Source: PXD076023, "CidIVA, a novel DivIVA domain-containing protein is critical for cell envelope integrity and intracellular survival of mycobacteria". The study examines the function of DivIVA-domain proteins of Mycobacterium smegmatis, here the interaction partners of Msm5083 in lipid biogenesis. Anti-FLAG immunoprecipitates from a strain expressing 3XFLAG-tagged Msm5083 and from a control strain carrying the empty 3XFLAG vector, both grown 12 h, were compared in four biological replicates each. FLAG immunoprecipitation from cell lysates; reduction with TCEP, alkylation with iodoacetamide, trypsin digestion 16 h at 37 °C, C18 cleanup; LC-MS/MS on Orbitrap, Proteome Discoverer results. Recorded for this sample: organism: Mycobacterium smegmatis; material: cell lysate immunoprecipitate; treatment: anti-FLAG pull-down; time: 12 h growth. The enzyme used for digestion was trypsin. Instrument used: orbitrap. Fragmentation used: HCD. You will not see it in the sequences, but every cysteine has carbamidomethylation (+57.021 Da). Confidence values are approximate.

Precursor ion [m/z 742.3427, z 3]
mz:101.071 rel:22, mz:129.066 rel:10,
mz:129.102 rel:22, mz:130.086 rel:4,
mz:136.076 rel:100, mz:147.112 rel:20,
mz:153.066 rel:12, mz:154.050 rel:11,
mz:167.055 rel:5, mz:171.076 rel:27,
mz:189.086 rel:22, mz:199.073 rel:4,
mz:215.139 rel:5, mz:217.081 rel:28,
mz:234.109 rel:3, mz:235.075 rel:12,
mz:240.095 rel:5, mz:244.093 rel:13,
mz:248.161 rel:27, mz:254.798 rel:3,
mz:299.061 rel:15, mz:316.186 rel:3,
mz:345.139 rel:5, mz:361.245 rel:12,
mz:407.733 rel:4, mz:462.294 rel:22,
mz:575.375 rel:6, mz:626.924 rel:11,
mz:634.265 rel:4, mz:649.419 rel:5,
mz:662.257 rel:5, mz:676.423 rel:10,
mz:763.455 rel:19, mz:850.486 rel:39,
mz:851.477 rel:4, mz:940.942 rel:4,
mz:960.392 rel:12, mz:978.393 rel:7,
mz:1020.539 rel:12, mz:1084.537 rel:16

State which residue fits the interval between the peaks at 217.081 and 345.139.
The distance between the peaks is 128.058, which fits the residue mass of glutamine (Q), 128.059.

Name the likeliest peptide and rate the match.
#1 TDQDSKDSTYSM(+15.99)SSTLTLTK (confidence 0.99)

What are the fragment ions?
imm(Q) = 101.071; y1-H2O+ = 129.102; y1-NH3+ = 130.086; imm(Y) = 136.076; y1+ = 147.112; a2+ = 189.086; b2-H2O+ = 199.073; internal TL = 215.139; b2+ = 217.081; internal SM(+15.99) = 235.075; internal DQ = 244.093; y2+ = 248.161; internal TLT = 316.186; b3+ = 345.139; y3+ = 361.245; y4+ = 462.294; y5+ = 575.375; y6+ = 676.423; y7+ = 763.455; y8+ = 850.486; y17++ = 940.942; b9-H2O+ = 960.392; b9+ = 978.393

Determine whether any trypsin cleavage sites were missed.
The count is 1, after K6.

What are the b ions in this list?
b2, b3 and b9.

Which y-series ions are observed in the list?
y1, y2, y3, y4, y5, y6, y7, y8 and y17.

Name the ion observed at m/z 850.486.
m/z 850.486: y8+, the last 8 residues (SSTLTLTK), charge 1+.